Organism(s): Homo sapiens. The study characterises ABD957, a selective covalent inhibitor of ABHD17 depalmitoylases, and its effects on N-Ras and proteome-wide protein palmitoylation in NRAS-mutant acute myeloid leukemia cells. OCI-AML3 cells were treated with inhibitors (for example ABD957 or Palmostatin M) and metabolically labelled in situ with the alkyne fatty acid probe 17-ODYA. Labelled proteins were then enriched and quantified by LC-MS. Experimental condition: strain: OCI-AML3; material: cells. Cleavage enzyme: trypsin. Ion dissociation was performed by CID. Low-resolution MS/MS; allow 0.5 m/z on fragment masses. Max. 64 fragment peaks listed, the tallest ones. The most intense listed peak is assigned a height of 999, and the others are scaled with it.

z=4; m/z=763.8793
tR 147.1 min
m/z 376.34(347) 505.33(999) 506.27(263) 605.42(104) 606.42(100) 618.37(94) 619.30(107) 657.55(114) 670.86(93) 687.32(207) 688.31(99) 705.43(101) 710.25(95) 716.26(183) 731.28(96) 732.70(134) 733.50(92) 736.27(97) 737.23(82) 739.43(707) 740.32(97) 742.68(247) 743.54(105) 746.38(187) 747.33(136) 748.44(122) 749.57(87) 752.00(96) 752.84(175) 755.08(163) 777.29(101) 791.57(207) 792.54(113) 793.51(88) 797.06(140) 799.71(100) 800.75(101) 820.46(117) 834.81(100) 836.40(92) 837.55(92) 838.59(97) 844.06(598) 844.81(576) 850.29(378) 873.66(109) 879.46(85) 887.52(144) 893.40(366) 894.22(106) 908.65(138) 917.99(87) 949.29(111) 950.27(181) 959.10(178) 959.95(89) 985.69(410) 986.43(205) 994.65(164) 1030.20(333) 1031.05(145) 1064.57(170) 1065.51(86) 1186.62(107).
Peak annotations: 376.34 (y1), 505.33 (y2), 506.27 (y2 iso1), 618.37 (y3), 705.43 (y4), 799.71 (b11^2), 836.40 (b5), 879.46 (y6), 908.65 (b13^2), 959.10 (b14^2), 985.69 (b15-18^2), 994.65 (y7 or b15^2), 1030.20 (b16^2), 1064.57 (b7)
Proposed sequence: (tmt)-LC(cam)YVALDFEQEM(ox)ATAAS(fo)SSSLEK(tmt)
How sure: possible
Other possibilities: (tmt)-LC(cam)YVALDFEQEM(ox)ATAASSS(fo)SLEK(tmt) [unlikely]; (tmt)-LC(cam)YVALDFEQEM(ox)ATAASS(fo)SSLEK(tmt) [unlikely]; (tmt)-LC(cam)YVALDFEQEM(ox)ATAASSSS(fo)LEK(tmt) [unlikely]
Positional isomers that this scan does not fully resolve.